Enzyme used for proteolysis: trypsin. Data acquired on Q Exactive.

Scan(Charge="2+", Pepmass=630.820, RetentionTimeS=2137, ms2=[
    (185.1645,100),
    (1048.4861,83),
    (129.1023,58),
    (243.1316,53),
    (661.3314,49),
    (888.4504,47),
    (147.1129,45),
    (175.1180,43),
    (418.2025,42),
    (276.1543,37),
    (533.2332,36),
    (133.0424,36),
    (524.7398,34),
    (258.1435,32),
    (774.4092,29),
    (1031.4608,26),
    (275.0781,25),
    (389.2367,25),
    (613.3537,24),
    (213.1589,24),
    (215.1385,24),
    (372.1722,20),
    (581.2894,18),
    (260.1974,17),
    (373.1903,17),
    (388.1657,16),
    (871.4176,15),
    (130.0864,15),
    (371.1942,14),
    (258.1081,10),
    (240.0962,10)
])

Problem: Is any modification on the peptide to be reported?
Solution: Yes. On the peptide: carbamidomethylation on C3.

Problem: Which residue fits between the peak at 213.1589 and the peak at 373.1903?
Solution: The interval measures 160.0314 and matches cysteine (C) with carbamidomethylation, residue mass 160.0306.

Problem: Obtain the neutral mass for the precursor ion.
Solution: A neutral mass of 1259.625 Da follows from (m/z − 1.00728) × 2.

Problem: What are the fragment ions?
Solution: 175.12 y1 +R; 418.20 y3 +NE; 533.23 y4 +D; 661.33 y5 +K; 774.41 y6 +L; 888.45 y7 +N; 1048.49 y8 +C(+57.02); 524.74 y8²⁺; 581.29 y9²⁺ +I; 213.16 b2 +VI; 373.19 b3 +C(+57.02); 871.42 y7-NH3; 1031.46 y8-NH3; 185.16 a2; 275.08 C(+57.02)N internal; 388.17 IC(+57.02)N internal; 133.04 imm(C(cam))

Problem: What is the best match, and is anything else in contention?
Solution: VIC(+57.02)NLKDNER, firm, 99%

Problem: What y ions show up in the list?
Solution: y1, y3, y4, y5, y6, y7, y8 and y9.

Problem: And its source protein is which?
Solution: Thioredoxin reductase 1, cytoplasmic (Txnrd1, O89049), residues 425 to 434.